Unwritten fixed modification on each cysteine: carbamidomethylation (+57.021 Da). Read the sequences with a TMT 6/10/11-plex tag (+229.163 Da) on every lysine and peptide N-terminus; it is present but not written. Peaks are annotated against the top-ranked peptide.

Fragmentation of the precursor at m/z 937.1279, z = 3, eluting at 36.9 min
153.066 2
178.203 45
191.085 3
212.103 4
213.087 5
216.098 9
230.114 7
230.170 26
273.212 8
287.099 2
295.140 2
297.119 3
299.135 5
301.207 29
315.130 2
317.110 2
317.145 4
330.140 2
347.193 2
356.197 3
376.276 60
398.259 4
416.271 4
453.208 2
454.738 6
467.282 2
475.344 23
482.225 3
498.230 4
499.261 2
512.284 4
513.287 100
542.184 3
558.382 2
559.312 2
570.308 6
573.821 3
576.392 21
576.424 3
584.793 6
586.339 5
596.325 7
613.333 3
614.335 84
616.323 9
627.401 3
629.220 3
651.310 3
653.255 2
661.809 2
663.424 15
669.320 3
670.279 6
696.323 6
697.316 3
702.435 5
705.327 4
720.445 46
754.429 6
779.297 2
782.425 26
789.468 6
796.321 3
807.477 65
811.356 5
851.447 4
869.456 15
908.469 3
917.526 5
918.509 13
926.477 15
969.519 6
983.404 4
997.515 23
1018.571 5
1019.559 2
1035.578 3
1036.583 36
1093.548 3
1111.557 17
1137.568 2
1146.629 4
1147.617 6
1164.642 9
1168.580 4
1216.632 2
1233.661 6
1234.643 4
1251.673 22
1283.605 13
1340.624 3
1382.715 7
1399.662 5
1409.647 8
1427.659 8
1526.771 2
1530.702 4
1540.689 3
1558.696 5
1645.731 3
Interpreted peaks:
376.276,y1 +K
475.344,y2 +V
576.392,y3 +T
663.424,y4 +S
720.445,y5 +G
807.477,y6 +S
1036.583,y8 +TQ
1164.642,y9 +Q
1251.673,y10 +S
1382.715,y11 +M
1526.771,y13 +GS
301.207,b1 +A
398.259,b2 +P
513.287,b3 +N(deam)
614.335,b4 +T
782.425,b6 +PA
869.456,b7 +S
926.477,b8 +G
997.515,b9 +A
1111.557,b10 +N
1168.580,b11 +G
1283.605,b12 +D
1340.624,b13 +G
1427.659,b14 +S
1558.696,b15 +M
1645.731,b16 +S
558.382,y3-H2O
702.435,y5-H2O
789.468,y6-H2O
917.526,y7-H2O
918.509,y7-NH3
1018.571,y8-H2O
1019.559,y8-NH3
1146.629,y9-H2O
1147.617,y9-NH3
573.821,y9-H2O++
1233.661,y10-H2O
1234.643,y10-NH3
596.325,b4-H2O
851.447,b7-H2O
908.469,b8-H2O
1093.548,b10-H2O
1409.647,b14-H2O
1540.689,b15-H2O
273.212,a1
586.339,a4
754.429,a6
969.519,a9
1399.662,a14
1530.702,a15
212.103,internal-QT-H2O
213.087,internal-PN(deam)
216.098,internal-SQ
230.114,internal-QT
287.099,internal-NGD
299.135,internal-SQT-H2O
317.110,internal-GDGS
317.145,internal-SQT
330.140,internal-SGAN
482.225,internal-PN(deam)TPA
498.230,internal-PASGAN
230.170,whole tag
Peptide: APN(deam)TPASGANGDGSMSQTQSGSTVK, probability 99%
Error: +0.6 ppm
Intensity explained: 83%
Backbone bonds with an ion: 22 of 24
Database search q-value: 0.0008
Protein's organism: Achromobacter lyticus
Observed mass: 2808.362 Da
Order taken from the database: P5-A6, T18-Q19

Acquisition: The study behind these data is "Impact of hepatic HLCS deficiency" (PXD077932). The sample derives from Mus musculus. Liver lysed in 8 M urea/TEAB, digested with LysC and trypsin, TMT 10-plex labelled, basic pH reverse-phase fractionation into 24 fractions, each run 2 h on Easy nLC 1200 with Orbitrap Fusion Lumos, HCD MS2. Cleaved with trypsin. Fragment spectra were generated by HCD and measured on Orbitrap Fusion Lumos.